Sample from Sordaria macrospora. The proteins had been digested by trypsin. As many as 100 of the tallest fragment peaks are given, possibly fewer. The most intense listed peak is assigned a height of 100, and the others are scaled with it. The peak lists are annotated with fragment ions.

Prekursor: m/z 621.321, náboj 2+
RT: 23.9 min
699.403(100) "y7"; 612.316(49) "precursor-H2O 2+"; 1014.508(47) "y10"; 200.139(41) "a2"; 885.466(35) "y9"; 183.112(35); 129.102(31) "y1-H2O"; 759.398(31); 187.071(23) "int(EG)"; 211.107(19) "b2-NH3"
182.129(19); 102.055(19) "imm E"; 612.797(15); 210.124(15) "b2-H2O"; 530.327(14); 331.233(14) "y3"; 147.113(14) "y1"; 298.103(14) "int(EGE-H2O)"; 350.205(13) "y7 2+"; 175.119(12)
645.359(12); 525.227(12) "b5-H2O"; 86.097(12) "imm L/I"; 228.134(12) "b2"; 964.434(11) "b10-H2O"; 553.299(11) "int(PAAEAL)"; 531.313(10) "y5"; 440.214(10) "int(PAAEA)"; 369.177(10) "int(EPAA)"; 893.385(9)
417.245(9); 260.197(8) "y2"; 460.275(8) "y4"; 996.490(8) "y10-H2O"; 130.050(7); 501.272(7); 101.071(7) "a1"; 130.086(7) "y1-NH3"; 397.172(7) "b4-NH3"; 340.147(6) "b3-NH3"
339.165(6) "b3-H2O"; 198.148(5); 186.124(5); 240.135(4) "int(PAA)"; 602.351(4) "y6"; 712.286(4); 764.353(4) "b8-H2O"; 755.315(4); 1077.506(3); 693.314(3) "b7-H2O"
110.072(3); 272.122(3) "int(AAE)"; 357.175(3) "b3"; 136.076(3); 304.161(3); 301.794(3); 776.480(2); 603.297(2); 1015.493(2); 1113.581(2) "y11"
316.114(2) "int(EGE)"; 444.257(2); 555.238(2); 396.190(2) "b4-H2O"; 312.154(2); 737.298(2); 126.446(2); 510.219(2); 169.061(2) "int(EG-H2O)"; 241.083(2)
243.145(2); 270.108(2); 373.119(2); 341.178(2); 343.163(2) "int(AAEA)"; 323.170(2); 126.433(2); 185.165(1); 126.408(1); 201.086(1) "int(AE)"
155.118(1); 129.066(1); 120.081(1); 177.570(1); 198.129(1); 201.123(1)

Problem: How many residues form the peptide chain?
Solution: A total of 12 residues.

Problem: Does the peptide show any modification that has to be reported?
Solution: None to report.

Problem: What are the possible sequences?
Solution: QVEGEPAAEALK
Conf.: 99%
Next best: none